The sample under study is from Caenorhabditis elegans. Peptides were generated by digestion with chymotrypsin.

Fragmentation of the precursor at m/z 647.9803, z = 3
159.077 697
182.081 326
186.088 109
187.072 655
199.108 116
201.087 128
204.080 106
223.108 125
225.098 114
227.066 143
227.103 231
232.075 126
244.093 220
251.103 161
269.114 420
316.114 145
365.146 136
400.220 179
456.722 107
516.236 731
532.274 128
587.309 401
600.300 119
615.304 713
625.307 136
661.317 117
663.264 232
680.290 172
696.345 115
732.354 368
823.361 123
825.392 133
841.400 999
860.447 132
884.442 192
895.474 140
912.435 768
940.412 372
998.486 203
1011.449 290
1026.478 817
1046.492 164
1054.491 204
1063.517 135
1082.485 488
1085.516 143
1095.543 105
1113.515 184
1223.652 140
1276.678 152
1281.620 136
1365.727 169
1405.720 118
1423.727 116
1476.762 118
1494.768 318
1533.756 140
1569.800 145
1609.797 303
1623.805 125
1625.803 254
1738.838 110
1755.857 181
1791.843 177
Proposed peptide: DAEGPARNEAAKAEKAAEN
Estimated confidence: firm, 99%
PTMs: none; Formula: C78H128N26O32; Monoisotopic mass: 1940.9188 Da; Precursor error: +0.1 ppm; Explained intensity: 31%; Cleavages seen: 10 of 18; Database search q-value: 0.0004; Protein's organism: Caenorhabditis elegans; Termini: one end was not made by the enzyme; Stretches of unproven order: D1-A2, P5-E9, K15-A16, A17-N19
What each peak is:
a2 159.077
b2 187.072
y2-H2O 244.093
b3 316.114
int(EAAK) 400.220
y5 532.274
y6 661.317
y7 732.354
y8 860.447
b9 940.412
b10 1011.449
a11 1054.491
b11 1082.485
b13 1281.620
y15 1569.800
b16 1609.797
y17-NH3 1738.838
y17 1755.857